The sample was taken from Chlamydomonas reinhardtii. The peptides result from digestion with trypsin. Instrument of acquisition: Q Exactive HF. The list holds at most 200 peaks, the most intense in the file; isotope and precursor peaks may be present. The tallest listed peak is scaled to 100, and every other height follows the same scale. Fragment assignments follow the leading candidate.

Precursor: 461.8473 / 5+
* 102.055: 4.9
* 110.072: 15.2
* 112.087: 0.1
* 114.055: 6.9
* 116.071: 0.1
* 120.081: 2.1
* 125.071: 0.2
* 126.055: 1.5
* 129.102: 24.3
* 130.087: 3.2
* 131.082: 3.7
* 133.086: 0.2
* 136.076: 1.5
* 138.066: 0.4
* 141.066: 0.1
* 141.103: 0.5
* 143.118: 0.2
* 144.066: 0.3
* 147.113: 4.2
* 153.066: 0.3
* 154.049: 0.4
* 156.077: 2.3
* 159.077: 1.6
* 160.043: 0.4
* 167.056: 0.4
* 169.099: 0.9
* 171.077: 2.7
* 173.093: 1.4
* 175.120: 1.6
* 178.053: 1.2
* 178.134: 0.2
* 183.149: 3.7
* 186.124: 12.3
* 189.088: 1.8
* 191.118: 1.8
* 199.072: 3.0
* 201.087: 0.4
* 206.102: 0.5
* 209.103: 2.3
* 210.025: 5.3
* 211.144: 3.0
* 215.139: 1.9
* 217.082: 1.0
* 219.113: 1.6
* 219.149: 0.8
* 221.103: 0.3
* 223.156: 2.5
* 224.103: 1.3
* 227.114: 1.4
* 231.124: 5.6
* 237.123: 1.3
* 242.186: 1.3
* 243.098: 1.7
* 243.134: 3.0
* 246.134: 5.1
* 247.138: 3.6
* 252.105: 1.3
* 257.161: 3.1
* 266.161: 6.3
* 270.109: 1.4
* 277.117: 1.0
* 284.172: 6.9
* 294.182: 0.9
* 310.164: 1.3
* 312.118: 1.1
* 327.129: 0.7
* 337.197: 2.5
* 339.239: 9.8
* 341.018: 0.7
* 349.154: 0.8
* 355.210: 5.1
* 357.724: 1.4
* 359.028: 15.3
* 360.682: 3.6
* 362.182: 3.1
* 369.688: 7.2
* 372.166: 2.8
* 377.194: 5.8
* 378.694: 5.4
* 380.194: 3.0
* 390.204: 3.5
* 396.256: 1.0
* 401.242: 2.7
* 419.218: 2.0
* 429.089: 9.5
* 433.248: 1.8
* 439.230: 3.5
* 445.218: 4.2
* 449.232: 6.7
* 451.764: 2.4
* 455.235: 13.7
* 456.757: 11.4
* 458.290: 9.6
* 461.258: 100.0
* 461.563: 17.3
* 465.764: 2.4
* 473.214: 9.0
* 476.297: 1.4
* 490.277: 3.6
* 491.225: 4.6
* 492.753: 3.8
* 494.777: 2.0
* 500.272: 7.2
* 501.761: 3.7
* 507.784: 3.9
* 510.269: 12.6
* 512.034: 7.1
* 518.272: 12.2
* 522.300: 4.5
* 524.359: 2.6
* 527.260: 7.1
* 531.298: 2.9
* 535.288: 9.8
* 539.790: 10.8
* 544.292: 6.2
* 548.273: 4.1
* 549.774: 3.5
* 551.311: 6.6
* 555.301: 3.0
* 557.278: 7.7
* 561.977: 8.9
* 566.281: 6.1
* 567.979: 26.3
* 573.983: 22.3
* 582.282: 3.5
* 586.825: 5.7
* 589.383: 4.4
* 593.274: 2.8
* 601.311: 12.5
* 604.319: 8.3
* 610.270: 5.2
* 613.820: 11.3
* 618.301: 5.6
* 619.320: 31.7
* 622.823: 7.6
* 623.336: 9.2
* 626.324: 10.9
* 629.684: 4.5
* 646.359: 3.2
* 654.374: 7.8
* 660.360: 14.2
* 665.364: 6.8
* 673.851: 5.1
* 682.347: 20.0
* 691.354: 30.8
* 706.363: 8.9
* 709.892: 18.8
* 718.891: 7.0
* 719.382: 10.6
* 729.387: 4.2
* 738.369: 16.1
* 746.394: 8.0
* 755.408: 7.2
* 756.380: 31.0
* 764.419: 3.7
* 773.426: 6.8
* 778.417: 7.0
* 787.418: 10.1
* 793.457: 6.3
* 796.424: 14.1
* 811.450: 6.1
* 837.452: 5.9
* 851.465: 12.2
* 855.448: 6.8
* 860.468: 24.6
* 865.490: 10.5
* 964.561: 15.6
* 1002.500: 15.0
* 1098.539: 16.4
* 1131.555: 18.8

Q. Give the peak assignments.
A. 102.055 = imm. E, 110.072 = imm. H, 114.055 = b1, 120.081 = imm. F, 129.102 = y1-18, 130.087 = y1-17, 131.082 = internal SA-28, 136.076 = imm. Y, 141.066 = internal SA-18, 147.113 = y1, 159.077 = internal SA, 183.149 = internal PL-28, 186.124 = internal GK, 189.088 = internal ES-28, 199.072 = internal ES-18, 209.103 = internal AH, 211.144 = internal PL, 215.139 = internal LE-28, 217.082 = internal ES, 242.186 = internal LK, 243.098 = b2, 243.134 = internal LE, 257.161 = internal AGK, 266.161 = y2-18, 277.117 = internal EF, 284.172 = y2, 310.164 = y5(2+), 312.118 = b3-18, 337.197 = y3-18, 339.239 = internal KPL, 355.210 = y3, 362.182 = internal HLE-18, 369.688 = y6-18(2+), 372.166 = internal YAH, 378.694 = y6(2+), 380.194 = internal HLE, 390.204 = b8-17(2+), 419.218 = y7-18(2+), 473.214 = internal HTYA, 476.297 = internal PLKH, 492.753 = y8-18(2+), 501.761 = y8(2+), 518.272 = y4, 527.260 = internal HLEF, 531.298 = b10(2+), 557.278 = y9-18(2+), 566.281 = y9(2+), 573.983 = y14(3+), 589.383 = internal PLKHL, 601.311 = y5-18, 613.820 = y10-18(2+), 619.320 = y5, 622.823 = y10(2+), 682.347 = y11-18(2+), 691.354 = y11(2+), 738.369 = y6-18, 746.394 = y12-18(2+), 755.408 = y12(2+), 756.380 = y6, 778.417 = b8-18, 796.424 = b8, 851.465 = y14-18(2+), 855.448 = y7, 860.468 = y14(2+), 1131.555 = y9

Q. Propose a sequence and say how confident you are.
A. (+42.01)-AESAGKPLKHLEFVHTYAHK
P(correct): 99%

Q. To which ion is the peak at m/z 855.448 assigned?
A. The ion at m/z 855.448 is y7, corresponding to the last 7 residues (VHTYAHK), charge 1+.

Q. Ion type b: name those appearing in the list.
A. b1, b2, b8 and b10.